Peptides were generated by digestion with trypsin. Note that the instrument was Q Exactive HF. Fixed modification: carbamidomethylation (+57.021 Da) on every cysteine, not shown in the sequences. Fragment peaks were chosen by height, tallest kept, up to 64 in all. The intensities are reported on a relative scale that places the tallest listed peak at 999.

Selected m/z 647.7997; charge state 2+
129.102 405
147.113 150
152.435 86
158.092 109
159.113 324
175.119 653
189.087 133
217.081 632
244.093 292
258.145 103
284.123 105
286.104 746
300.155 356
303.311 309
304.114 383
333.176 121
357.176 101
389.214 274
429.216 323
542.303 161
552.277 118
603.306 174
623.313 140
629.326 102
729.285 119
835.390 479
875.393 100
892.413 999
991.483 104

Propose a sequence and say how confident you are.
1. TDSVGPDAYNQK (very high, 99%)

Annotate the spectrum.
129.102 -> y1-H2O; 147.113 -> y1; 189.087 -> a2; 217.081 -> b2; 258.145 -> y2-NH3; 284.123 -> int PDA; 286.104 -> b3-H2O; 304.114 -> b3; 389.214 -> y3; 552.277 -> y4; 623.313 -> y5; 835.390 -> y7; 875.393 -> y8-NH3; 892.413 -> y8; 991.483 -> y9